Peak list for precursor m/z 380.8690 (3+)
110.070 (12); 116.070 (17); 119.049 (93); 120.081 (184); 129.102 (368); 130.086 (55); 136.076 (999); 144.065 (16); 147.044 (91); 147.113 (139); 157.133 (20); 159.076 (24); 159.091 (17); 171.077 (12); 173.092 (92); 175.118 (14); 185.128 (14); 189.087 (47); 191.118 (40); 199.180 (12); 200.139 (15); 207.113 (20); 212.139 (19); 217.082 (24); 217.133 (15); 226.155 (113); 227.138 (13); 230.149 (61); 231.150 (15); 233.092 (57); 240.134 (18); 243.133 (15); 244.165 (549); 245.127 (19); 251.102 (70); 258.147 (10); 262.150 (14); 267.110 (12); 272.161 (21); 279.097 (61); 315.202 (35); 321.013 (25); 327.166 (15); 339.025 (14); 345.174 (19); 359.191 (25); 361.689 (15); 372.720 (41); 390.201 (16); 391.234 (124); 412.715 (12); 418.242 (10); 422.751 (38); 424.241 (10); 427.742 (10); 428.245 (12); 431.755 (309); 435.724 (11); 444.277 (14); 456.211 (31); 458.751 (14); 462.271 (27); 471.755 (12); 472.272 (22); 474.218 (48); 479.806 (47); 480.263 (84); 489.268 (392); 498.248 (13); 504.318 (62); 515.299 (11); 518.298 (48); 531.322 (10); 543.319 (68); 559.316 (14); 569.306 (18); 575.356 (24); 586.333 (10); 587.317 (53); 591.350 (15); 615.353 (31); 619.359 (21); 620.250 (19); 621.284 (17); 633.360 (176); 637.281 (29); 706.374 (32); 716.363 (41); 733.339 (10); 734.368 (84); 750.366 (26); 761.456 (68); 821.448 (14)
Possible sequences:
- YDTKELFPK	secure
PTMs: none
Formula: C54H81N11O16
Calculated mass: 1139.5863 Da
Precursor error: -1.0 ppm
Explained intensity: 76%
Bond coverage: 8 of 8
Measured neutral mass: 1139.585 Da
Order not shown by the fragments: none
Ions assigned: 147.113 [y1], 244.165 [y2], 391.234 [y3], 504.318 [y4], 633.360 [y5], 761.456 [y6], 431.755 [y7^2], 489.268 [y8^2], 279.097 [b2], 637.281 [b5], 750.366 [b6], 129.102 [y1-H2O], 130.086 [y1-NH3], 226.155 [y2-H2O], 227.138 [y2-NH3], 615.353 [y5-H2O], 372.720 [y6-NH3^2], 422.751 [y7-H2O^2], 480.263 [y8-H2O^2], 620.250 [b5-NH3], 733.339 [b6-NH3], 251.102 [a2], 189.087 [DT-CO internal], 212.139 [TK-H2O internal], 217.082 [DT internal], 217.133 [FP-CO internal], 230.149 [TK internal], 240.134 [KE-H2O internal], 243.133 [EL internal], 245.127 [FP internal], 258.147 [KE internal], 327.166 [DTK-H2O internal], 345.174 [DTK internal], 359.191 [TKE internal], 390.201 [ELF internal], 474.218 [DTKE internal], 518.298 [KELF internal], 120.081 [imm(F)], 136.076 [imm(Y)]

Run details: Experimental condition: run type: standard. Precursors were fragmented using HCD. Origin: chemical peptide synthesis.